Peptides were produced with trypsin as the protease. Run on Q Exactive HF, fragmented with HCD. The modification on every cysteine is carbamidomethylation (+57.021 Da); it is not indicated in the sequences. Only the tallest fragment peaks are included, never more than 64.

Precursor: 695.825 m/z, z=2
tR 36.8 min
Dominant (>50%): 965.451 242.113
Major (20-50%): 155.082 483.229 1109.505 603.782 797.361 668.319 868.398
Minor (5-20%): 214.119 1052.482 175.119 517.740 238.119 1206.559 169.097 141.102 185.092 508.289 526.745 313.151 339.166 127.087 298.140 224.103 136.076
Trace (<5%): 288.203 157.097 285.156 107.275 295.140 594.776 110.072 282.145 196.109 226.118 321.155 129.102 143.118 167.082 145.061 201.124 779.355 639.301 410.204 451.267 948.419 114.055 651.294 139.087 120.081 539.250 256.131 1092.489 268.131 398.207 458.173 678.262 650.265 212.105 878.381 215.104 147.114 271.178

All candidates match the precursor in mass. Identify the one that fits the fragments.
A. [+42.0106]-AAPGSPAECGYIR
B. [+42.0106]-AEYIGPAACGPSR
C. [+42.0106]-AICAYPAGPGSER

Chosen: A ([+42.0106]-AAPGSPAECGYIR).

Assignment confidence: almost certain, 99%
Assigned peaks:
y1: 175.119
y2: 288.203
y3: 451.267
y4: 508.289
y5: 668.319
y6: 797.361
y7: 868.398
y8: 965.451
y8 2+: 483.229
y9: 1052.482
y9 2+: 526.745
y10: 1109.505
y11: 1206.559
y11 2+: 603.782
y12 2+: 639.301
b1: 114.055
b2: 185.092
b3: 282.145
b4: 339.166
y2-NH3: 271.178
y5-NH3: 651.294
y6-H2O: 779.355
y8-NH3: 948.419
y9-H2O 2+: 517.740
y11-H2O 2+: 594.776
b2-H2O: 167.082
b4-H2O: 321.155
a2: 157.097
int PG-CO: 127.087
int AP-CO: 141.102
int GS: 145.061
int PG: 155.082
int AP: 169.097
int PGS-H2O: 224.103
int APG: 226.118
int SPA-H2O: 238.119
int PGS: 242.113
int SPA: 256.131
int PAE: 298.140
int APGS: 313.151
int PGSPA: 410.204
int PAEC: 458.173
int PGSPAE: 539.250
immonium Y: 136.076